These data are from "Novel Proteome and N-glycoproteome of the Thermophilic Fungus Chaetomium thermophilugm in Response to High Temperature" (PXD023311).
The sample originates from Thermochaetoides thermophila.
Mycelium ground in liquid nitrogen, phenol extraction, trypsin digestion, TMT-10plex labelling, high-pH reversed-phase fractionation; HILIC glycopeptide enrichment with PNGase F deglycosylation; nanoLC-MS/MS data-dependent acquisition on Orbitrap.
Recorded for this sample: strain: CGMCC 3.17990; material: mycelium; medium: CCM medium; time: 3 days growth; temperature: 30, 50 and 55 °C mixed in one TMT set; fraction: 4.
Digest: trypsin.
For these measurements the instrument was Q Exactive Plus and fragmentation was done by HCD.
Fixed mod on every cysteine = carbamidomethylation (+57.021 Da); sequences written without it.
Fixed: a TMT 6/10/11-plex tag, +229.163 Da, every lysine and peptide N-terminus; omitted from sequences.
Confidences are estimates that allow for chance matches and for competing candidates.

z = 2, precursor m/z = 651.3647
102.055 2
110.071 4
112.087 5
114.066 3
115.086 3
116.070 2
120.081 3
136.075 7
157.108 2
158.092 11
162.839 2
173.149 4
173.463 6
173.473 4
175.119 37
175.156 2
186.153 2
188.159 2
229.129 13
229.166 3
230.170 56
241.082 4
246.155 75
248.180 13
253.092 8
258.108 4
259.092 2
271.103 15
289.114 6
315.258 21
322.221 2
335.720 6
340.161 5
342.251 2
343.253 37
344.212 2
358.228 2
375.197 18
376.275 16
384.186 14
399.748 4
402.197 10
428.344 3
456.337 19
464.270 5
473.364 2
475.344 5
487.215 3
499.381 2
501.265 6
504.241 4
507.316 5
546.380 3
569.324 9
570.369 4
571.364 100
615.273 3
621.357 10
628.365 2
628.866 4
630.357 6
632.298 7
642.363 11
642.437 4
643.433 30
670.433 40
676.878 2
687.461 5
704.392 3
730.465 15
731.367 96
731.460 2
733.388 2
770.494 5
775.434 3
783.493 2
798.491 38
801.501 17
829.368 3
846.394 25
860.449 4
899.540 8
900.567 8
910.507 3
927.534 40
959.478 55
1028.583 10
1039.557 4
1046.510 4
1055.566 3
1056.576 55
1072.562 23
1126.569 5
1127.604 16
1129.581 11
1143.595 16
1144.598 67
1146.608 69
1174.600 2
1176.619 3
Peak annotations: 175.119 [y1]; 246.155 [y2]; 375.197 [y3]; 504.241 [y4]; 632.298 [y5]; 731.367 [y6]; 846.394 [y7]; 959.478 [y8]; 343.253 [b1]; 456.337 [b2]; 571.364 [b3]; 670.433 [b4]; 798.491 [b5]; 927.534 [b6]; 1056.576 [b7]; 1127.604 [b8]; 157.108 [y1-18]; 158.092 [y1-17]; 229.129 [y2-17]; 487.215 [y4-17]; 615.273 [y5-17]; 829.368 [y7-17]; 910.507 [b6-17]; 1039.557 [b7-17]; 315.258 [a1]; 428.344 [a2]; 642.437 [a4]; 770.494 [a5]; 899.540 [a6]; 1028.583 [a7]; 642.363 [prec-18^2]; 241.082 [internal EE-18]; 258.108 [internal QE]; 259.092 [internal EE]; 102.055 [imm. E]; 112.087 [imm. R-17]; 230.170 [intact tag]
Suggested sequence: LLDVQEEAR
Match probability: 99%
Alternatives: none
Modified residues: only the fixed ones; Theoretical neutral mass: 1300.7190 Da; Bond coverage: 8 of 8; From protein: Hedgehog receptor-like protein (CTHT_0043300, G0SAS3); Protein positions: 569-577